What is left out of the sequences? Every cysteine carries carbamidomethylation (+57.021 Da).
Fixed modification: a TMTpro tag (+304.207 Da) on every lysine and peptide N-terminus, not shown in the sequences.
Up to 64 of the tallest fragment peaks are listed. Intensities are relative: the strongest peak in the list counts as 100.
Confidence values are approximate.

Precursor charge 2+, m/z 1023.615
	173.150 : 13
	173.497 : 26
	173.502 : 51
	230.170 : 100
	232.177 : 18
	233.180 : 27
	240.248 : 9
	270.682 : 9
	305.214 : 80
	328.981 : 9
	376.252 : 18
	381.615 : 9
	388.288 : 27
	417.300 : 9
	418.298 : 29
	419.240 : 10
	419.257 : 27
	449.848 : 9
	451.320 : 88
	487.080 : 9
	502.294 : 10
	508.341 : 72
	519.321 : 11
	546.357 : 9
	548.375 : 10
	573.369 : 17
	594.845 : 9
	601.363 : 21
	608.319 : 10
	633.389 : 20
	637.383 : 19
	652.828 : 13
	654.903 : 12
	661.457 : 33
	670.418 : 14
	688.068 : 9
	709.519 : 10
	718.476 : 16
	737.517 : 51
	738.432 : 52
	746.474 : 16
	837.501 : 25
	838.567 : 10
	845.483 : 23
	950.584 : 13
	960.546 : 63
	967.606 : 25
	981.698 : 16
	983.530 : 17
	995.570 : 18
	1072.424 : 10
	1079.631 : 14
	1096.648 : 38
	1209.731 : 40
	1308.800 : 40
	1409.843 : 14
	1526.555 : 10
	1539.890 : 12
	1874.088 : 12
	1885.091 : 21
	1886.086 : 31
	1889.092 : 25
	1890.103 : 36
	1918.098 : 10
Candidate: KTEEIVTEGK - 99%
Mods: only the fixed ones
Formula: C72[13C]21H159N15[15N]6O28
Intensity explained: 41%
Bonds covered: 9 of 9
Observed mass: 2045.215 Da
Residues whose order the peaks leave open: none
Marked peaks: 451.320 -> y1, 305.214 -> cleaved tag, 508.341 -> y2, 738.432 -> y4, 737.517 -> b1, 1209.731 -> b5, 1308.800 -> b6, 1096.648 -> b4, 419.257 -> y5²⁺, 837.501 -> y5, 967.606 -> b3, 637.383 -> y3, 1409.843 -> b7, 1079.631 -> y7, 950.584 -> y6, 654.903 -> b6²⁺, 838.567 -> b2, 709.519 -> a1

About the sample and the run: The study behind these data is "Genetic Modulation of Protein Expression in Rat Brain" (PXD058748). The sample was taken from Rattus norvegicus. Recorded for this sample: material: whole brain. Proteolysis: trypsin. Acquisition details: instrument Orbitrap Fusion, fragmentation HCD.